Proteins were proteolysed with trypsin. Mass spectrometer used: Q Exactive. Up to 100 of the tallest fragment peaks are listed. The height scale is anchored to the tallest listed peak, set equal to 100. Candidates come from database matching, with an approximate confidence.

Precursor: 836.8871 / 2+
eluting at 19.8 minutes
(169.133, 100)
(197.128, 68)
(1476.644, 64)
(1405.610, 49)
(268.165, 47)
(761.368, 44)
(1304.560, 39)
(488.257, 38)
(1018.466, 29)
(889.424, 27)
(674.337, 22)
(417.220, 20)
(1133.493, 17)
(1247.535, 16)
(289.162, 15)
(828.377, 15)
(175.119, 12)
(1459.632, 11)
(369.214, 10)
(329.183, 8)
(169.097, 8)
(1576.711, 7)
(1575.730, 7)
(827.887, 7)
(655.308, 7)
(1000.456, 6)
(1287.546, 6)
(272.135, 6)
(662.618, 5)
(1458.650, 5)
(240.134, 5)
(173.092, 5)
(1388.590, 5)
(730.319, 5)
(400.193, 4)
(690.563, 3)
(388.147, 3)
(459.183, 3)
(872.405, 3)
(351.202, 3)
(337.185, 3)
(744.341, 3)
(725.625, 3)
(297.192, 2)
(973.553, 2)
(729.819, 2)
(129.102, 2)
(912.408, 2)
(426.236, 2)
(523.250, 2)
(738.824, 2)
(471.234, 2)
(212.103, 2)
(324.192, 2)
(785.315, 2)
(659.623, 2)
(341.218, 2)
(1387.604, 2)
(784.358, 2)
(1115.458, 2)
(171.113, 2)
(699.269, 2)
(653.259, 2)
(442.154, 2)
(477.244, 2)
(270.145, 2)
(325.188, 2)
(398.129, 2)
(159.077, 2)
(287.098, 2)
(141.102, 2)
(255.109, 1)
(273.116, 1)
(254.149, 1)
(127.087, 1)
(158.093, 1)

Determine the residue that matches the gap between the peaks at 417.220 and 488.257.
The difference is 71.037, which corresponds to alanine (A), residue mass 71.037.

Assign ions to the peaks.
169.133 (a_2), 197.128 (b_2), 1476.644 (y_13), 1405.610 (y_12), 268.165 (b_3), 761.368 (y_6), 1304.560 (y_11), 488.257 (y_4), 1018.466 (y_8), 889.424 (y_7), 674.337 (y_5), 417.220 (y_3), 1133.493 (y_9), 1247.535 (y_10), 289.162 (y_2), 828.377 (precursor-NH3(2+)), 175.119 (y_1), 1459.632 (y_13-NH3), 369.214 (b_4), 329.183 (int VATG), 1575.730 (y_14), 827.887 (precursor-H2O(2+)), 655.308 (b_7), 1000.456 (y_8-H2O), 1287.546 (y_11-NH3), 272.135 (y_2-NH3), 1458.650 (y_13-H2O), 173.092 (int AT), 1388.590 (y_12-NH3), 730.319 (y_13-NH3(2+)), 400.193 (y_3-NH3), 388.147 (int TGND), 872.405 (y_7-NH3), 351.202 (b_4-H2O), 744.341 (y_6-NH3), 729.819 (y_13-H2O(2+)), 912.408 (b_9), 426.236 (b_5), 523.250 (b_6-NH3), 738.824 (y_13(2+)), 471.234 (y_4-NH3), 341.218 (a_4), 1387.604 (y_12-H2O), 171.113 (int VA), 159.077 (int TG), 287.098 (int GND), 158.093 (y_1-NH3)

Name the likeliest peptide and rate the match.
PVATGNDEQSWAQNR [very high]

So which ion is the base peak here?
mz=169.133; ion=a_2; description=the first 2 residues (PV), charge 1+, minus CO

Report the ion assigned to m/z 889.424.
That peak, m/z 889.424, is y_7: the last 7 residues (QSWAQNR), charge 1+.

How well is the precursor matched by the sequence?
The expected m/z is 836.8873, making the error -0.3 ppm.